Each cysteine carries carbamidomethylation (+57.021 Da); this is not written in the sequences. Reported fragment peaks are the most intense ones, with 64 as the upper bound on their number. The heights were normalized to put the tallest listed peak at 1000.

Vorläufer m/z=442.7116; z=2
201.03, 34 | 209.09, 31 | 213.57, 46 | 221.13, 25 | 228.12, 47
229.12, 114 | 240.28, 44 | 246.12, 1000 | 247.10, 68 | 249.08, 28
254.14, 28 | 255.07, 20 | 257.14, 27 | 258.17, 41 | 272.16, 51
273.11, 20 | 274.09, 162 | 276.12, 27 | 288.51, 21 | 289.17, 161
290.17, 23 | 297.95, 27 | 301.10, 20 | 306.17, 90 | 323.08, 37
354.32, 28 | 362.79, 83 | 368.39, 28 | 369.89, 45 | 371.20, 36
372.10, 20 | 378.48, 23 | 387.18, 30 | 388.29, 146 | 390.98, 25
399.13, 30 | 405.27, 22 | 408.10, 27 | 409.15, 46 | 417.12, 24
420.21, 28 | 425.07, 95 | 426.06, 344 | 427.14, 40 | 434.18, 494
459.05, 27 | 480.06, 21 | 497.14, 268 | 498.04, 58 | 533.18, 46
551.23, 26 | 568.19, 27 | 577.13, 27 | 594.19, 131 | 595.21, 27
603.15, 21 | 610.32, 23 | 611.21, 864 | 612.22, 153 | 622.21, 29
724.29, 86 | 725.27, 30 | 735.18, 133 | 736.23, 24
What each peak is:
y2 +NR: 289.17
y3 +H: 426.06
y4 +A: 497.14
y5 +N: 611.21
y5^2: 306.17
y6 +L: 724.29
y6^2: 362.79
b2 +CL: 274.09
b4 +NA: 459.05
y3-18: 408.10
y3-17: 409.15
y5-17: 594.19
a2: 246.12
y3 isotope: 427.14
y4 isotope: 498.04
y5-17 isotope: 595.21
y5 isotope: 612.22
y6 isotope: 725.27
Leading candidate: CLNAHNR - confident, 99%
Modifications: only the fixed ones; Molecular formula: C34H57N15O11S; Error: +0.4 ppm; Explained intensity: 62%; Protein's organism: Bacillus subtilis; Order taken from the database: N6-R7

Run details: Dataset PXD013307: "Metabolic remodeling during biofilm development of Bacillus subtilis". Species sampled: Bacillus subtilis subsp. subtilis NCIB 3610 = ATCC 6051 = DSM 10. Proteins were subjected to digestion with trypsin. Fragmentation method: HCD. Fragment m/z values are accurate only to about 0.5.